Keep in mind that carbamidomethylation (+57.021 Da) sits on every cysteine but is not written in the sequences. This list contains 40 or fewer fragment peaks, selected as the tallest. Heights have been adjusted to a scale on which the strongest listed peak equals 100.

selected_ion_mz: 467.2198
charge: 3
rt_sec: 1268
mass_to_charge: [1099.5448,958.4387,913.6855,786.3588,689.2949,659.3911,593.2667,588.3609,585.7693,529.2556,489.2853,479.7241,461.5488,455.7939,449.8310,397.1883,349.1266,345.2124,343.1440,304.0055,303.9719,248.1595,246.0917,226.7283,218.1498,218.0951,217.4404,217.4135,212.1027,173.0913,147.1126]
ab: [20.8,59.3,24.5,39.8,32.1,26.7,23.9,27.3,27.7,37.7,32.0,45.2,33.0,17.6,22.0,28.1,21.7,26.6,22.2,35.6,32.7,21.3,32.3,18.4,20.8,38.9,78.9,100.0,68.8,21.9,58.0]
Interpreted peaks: y1 147.1126, internal-TA 173.0913, b2 212.1027, internal-NM-CO 218.0951, internal-NM 246.0917, y2 248.1595, b3 343.1440, y3 345.2124, precursor-NH3+++ 461.5488, y9++ 479.7241, y10++ 529.2556, y11-H2O++ 585.7693, y7 786.3588, y9 958.4387
ID: PNMVTAGHSCPTK (99%)
Modified residues: only the fixed ones; Calculated monoisotopic mass: 1398.6384 Da; Precursor error: -0.6 ppm; Backbone bonds with an ion: 7 of 12; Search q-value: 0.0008; Protein match: Fructose-bisphosphate aldolase C-B (aldocb, Q8JH70); Residues: 231-243; Taxon: Danio rerio

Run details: Species: Danio rerio. Recorded for this sample: material: photoreceptor outer segments (retina); genotype: bbs1 knockout; time: adult, 5 months; extract: sucrose gradient enriched outer segments. Digested with trypsin. Recorded with HCD fragmentation (instrument: Q Exactive HF).